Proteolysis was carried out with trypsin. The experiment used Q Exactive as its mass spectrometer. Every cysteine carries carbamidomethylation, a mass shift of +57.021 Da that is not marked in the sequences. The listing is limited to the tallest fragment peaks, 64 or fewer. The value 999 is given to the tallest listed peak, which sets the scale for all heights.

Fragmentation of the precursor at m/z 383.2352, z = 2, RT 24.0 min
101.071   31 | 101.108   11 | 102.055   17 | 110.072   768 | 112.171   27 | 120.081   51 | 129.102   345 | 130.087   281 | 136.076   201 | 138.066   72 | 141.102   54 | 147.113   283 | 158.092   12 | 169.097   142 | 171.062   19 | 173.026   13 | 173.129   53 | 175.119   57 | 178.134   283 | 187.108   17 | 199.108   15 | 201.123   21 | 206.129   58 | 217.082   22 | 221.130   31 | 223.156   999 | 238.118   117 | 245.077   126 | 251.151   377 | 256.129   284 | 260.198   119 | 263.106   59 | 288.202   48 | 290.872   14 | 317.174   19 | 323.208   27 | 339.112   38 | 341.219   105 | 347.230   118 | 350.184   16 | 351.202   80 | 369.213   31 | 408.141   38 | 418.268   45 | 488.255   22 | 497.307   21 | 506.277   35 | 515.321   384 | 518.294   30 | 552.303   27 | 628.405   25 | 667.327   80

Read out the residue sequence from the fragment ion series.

The neutral mass is 764.456 Da for the 2+ precursor at m/z 383.2352.

y ions read from the C-terminal end; the starting point is water plus a proton (19.018):
y1 147.113: +128.095 = K
y2 260.198: +113.085 = L/I
y3 347.230: +87.032 = S
y4 418.268: +71.038 = A
y5 515.321: +97.053 = P
y6 628.405: +113.084 = L/I
Spacing between the final y ion and MH+: 137.06 = H

b series (read from the N-terminus; start 1.007, a proton):
b2 251.151: +250.144 = maybe H + L/I; order not shown
b? 506.277: +255.126 = residues not identified by this step
Gap between the last b ion and the whole peptide (MH+, less water): 241.18 = maybe K + L/I; order not shown

The match is the peptide HIPASLK. Its calculated mass is 764.454 Da. The mass differences alone cannot distinguish L from I.

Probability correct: 0.99
Ion assignments: 147.113 -> y1, 260.198 -> y2, 347.230 -> y3, 418.268 -> y4, 515.321 -> y5, 628.405 -> y6, 251.151 -> b2, 506.277 -> b5, 129.102 -> y1-H2O, 130.087 -> y1-NH3, 201.123 -> y4-NH3 2+, 497.307 -> y5-H2O, 223.156 -> a2, 141.102 -> internal PA-CO, 169.097 -> internal PA, 238.118 -> internal PAS-H2O, 256.129 -> internal PAS, 369.213 -> internal IPAS, 101.108 -> Imm-K, 110.072 -> Imm-H